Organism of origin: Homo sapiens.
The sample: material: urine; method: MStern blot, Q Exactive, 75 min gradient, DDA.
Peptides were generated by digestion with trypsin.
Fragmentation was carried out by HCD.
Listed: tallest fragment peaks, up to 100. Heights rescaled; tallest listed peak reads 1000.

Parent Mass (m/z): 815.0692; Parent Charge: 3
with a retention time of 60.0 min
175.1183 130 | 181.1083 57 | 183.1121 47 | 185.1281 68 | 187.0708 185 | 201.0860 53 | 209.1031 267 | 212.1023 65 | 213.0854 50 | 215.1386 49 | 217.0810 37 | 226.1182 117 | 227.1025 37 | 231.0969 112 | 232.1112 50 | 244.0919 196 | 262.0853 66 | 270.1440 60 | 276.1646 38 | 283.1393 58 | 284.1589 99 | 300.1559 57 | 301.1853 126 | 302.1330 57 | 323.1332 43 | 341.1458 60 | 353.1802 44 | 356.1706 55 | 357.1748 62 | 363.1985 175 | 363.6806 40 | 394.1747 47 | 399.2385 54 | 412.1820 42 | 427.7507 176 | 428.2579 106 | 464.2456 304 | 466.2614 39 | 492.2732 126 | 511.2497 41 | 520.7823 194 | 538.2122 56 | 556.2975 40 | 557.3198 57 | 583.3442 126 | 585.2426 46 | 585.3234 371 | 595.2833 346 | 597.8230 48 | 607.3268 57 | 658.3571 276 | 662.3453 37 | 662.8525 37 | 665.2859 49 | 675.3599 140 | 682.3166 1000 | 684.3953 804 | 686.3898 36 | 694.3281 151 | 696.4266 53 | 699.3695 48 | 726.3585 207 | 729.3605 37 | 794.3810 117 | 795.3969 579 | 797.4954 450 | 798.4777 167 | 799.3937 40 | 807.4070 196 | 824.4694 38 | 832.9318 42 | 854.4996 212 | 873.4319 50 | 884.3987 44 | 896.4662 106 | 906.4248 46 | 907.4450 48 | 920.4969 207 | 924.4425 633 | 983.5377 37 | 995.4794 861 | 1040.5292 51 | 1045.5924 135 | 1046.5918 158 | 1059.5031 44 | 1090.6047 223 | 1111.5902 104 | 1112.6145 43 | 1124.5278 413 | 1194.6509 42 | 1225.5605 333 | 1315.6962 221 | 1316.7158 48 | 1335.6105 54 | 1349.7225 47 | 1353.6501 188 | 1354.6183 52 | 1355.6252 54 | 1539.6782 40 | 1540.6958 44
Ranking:
* [Carbamyl]-M[Oxidation]TVSTLVLGEGATEAEISMTSTR (90%)
Calculated mass: 2442.1618 Da
Precursor mass error: +9.8 ppm
Bonds covered: 13 of 22
Source protein: Protein AMBP (AMBP, P02760)
Species: Homo sapiens
Measured neutral mass: 2442.186 Da
Stretches of unproven order: M1-L8, G9-E10, G11-A12
Assignments:
175.1183  y1+
244.0919  internal-GEG
276.1646  y2+
300.1559  internal-LGE
302.1330  internal-ATE
357.1748  internal-LGEG
363.1985  y3+
464.2456  y4+
595.2833  y5+
665.2859  y6-NH3+
682.3166  y6+
795.3969  y7+
906.4248  y8-H2O+
924.4425  y8+
995.4794  y9+
1124.5278  y10+
1225.5605  y11+
1335.6105  y13-H2O+
1353.6501  y13+
1539.6782  y15+